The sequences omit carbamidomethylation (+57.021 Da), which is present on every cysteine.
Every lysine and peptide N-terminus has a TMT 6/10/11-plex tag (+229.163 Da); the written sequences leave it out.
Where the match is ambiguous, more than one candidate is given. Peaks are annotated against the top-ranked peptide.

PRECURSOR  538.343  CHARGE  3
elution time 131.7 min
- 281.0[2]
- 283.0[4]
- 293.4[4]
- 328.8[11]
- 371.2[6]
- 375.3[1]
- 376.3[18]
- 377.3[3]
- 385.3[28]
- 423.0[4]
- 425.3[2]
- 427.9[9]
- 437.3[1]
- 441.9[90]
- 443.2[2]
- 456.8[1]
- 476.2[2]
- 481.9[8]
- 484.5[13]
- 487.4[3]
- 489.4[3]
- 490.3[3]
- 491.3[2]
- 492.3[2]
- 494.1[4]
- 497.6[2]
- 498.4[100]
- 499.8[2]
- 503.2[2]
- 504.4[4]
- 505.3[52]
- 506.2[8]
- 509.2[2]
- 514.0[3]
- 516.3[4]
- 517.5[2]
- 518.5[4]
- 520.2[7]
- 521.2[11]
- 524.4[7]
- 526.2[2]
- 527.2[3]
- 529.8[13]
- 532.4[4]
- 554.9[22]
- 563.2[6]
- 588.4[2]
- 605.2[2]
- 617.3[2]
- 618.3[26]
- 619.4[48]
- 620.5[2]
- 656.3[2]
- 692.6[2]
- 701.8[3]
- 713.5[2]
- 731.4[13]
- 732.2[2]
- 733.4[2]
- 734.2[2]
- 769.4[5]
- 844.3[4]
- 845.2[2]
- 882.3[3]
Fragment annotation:
y1: 376.3
y1 iso1: 377.3
b5^2: 385.3
b6^2: 441.9
b7^2: 498.4
y2: 505.3
y2 iso1: 506.2
b8^2: 554.9
y3: 618.3
b9^2: 619.4
y4: 731.4
y4 iso1: 732.2
b5: 769.4
Putative peptide: PSQARLLIEK
Posterior probability: 40%
Competing matches: AFHAIILLEK - 40%

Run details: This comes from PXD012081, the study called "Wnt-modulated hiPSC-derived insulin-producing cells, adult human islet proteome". The analysed material came from Homo sapiens. Conditions of this sample: run type: fraction series; material: hiPSC-derived pancreatic endocrine cells and adult pancreatic islets (mixed in TMT pool); extract: basic pH reversed-phase peptide fraction. Digestion of the proteins employed trypsin. How were the spectra acquired? On Orbitrap Fusion, using CID. MS2 resolution: low (0.5 m/z tolerance).